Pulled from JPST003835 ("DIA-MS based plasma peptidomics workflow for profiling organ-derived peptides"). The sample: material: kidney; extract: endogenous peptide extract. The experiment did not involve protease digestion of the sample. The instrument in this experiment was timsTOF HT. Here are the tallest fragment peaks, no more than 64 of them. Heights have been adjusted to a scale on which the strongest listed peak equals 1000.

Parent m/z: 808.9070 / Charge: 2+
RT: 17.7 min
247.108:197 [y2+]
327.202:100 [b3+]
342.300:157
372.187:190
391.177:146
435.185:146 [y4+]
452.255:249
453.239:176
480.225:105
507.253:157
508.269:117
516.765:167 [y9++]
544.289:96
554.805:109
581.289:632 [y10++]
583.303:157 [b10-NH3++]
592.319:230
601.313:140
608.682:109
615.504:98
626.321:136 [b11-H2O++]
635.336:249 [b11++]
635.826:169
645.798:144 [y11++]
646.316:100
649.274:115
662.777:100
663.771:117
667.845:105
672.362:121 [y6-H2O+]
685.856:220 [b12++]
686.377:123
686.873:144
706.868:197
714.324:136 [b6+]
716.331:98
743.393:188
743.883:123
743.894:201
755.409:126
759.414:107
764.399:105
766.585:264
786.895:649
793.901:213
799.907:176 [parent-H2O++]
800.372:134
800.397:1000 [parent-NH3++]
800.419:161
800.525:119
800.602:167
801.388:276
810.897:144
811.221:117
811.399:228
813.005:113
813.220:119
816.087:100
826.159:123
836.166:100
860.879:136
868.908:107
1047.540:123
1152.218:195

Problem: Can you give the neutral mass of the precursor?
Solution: 1615.799 Da = 2 × (m/z − 1.00728).

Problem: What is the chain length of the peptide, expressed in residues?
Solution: Peptide length = 14 residues.

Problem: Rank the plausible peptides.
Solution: NVLEEEGRVRSTPM (prob. 98%)